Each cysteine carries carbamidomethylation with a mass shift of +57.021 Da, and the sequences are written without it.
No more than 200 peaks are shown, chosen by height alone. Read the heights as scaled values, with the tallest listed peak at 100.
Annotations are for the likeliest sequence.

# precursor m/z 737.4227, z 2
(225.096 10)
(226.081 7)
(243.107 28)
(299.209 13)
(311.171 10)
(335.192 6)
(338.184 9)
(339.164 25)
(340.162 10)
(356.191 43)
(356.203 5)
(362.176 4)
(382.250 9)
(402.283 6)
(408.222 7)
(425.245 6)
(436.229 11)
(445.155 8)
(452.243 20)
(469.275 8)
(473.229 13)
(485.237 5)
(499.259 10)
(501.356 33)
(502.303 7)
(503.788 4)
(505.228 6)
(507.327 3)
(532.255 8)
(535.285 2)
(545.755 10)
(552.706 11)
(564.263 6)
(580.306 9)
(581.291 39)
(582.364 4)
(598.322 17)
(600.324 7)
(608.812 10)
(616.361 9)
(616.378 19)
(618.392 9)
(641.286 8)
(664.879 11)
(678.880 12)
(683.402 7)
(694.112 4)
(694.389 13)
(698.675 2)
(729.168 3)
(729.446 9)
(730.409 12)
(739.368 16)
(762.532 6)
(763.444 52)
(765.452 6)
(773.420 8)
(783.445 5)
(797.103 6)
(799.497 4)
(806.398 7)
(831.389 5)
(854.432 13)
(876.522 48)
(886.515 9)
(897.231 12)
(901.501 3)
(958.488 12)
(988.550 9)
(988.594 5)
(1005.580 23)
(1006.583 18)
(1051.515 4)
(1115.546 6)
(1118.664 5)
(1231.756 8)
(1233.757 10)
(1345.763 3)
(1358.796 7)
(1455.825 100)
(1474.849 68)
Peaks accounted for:
  402.283 y3 +VKR
  501.356 y4 +V
  616.378 y5 +D
  763.444 y6 +F
  876.522 y7 +I
  1005.580 y8 +E
  1118.664 y9 +L
  1231.756 y10 +L
  1345.763 y11 +N
  243.107 b2 +QN
  356.191 b3 +L
  469.275 b4 +L
  598.322 b5 +E
  988.550 y8-NH3
  664.879 y11-NH3 2+
  225.096 b2-H2O
  226.081 b2-NH3
  338.184 b3-H2O
  339.164 b3-NH3
  452.243 b4-NH3
  580.306 b5-H2O
  581.291 b5-NH3
  694.389 b6-NH3
  505.228 int. EIFD
  1006.583 y8 13C
Possible sequences:
#1 QNLLEIFDVVKR	firm, 99%
Monoisotopic mass: 1472.8351 Da
Taxon: Caulobacter vibrioides

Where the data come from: Organism: Caulobacter vibrioides NA1000. The sample: strain: NA1000; material: whole cells. The digestion used trypsin. Instrument for these spectra: timsTOF Pro.